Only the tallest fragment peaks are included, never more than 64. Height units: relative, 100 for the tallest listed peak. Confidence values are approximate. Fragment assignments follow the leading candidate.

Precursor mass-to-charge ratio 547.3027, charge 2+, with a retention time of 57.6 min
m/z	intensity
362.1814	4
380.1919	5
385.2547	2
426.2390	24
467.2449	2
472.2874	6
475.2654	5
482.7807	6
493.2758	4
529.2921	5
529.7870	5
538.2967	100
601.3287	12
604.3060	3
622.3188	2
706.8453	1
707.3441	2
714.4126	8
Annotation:
y3 +PLR	385.2547
y4 +S	472.2874
y5 +E	601.3287
y6 +I	714.4126
y7^2 +H	426.2390
y8^2 +I	482.7807
b3 +Q(+0.98)IH	380.1919
b4 +I	493.2758
b5 +E	622.3188
b3-H2O	362.1814
b4-H2O	475.2654
b5-H2O	604.3060
precursor-H2O^2	538.2967
Sequences that fit:
1. Q(+0.98)IHIESPLR [99%]
Molecular formula: C48H80N14O15
Error: -1.7 ppm
Bond coverage: 6 of 8
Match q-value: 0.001
Neutral mass: 1092.591 Da

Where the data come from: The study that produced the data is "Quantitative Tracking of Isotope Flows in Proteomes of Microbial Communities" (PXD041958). Sample details: organism: acid mine drainage microbial community; material: biofilm; time: time point 0; setting: laboratory bioreactor, 40 °C, aerobic. The peptides result from digestion with trypsin. Fragmentation was carried out by CID, with LTQ Orbitrap Velos as the instrument.